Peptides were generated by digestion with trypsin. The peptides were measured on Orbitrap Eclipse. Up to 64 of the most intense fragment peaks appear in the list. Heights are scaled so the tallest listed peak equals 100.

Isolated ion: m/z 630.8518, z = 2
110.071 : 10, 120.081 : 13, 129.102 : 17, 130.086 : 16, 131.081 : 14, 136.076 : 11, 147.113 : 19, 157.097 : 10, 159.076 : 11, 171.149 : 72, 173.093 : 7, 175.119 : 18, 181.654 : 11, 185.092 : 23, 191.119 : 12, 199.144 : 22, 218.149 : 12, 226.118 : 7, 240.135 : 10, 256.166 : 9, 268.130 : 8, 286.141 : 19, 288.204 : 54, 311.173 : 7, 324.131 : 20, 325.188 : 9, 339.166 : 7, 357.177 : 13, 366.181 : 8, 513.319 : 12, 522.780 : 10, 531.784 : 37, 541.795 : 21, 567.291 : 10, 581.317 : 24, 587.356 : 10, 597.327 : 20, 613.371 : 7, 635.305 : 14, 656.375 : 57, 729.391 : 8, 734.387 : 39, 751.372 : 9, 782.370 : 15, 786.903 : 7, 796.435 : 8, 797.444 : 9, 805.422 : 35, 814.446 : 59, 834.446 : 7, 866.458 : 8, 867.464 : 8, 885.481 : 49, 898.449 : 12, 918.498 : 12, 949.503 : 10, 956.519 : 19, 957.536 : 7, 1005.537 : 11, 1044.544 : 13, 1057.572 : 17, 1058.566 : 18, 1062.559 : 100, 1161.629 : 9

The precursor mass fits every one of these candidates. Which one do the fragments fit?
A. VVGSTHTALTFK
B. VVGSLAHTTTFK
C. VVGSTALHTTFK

Result: B, VVGSLAHTTTFK. Series b and y, matched ions: 10 for A, 12 for B and 10 for C.

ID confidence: 99%
Annotated peaks:
Imm-H	110.071
Imm-F	120.081
y1-H2O	129.102
y1-NH3	130.086
y1	147.113
internal-VG	157.097
a2	171.149
b2	199.144
b3	256.166
b4-H2O	325.188
y10-H2O^2+	522.780
y10^2+	531.784
y11^2+	581.317
y5	597.327
y6	734.387
y7	805.422
y8	918.498
b10-H2O	949.503
y9	1005.537
y10-H2O	1044.544
y10	1062.559
y11	1161.629